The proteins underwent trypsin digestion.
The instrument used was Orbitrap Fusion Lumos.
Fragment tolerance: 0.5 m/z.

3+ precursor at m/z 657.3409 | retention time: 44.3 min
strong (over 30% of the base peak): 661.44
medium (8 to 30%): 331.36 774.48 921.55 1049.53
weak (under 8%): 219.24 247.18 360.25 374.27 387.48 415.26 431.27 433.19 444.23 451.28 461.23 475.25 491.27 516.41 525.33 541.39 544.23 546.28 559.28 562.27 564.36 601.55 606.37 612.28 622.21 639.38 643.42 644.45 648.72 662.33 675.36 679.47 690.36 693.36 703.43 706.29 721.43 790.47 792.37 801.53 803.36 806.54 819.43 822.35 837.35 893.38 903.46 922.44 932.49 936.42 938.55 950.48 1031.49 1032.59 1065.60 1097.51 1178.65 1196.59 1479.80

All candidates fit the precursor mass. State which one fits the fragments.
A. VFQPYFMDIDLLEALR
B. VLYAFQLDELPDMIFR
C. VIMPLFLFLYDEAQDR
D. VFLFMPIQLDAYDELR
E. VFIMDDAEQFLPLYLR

E

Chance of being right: 99%
Fragment matches:
- 451.28: y3
- 564.36: y4
- 661.44: y5
- 331.36: y5^2
- 774.48: y6
- 921.55: y7
- 1178.65: y9
- 1479.80: y12
- 247.18: b2
- 360.25: b3
- 491.27: b4
- 606.37: b5
- 721.43: b6
- 792.37: b7
- 1049.53: b9
- 1196.59: b10
- 644.45: y5-NH3
- 703.43: b6-H2O
- 219.24: a2
- 693.36: a6
- 662.33: y5 isotope
- 922.44: y7 isotope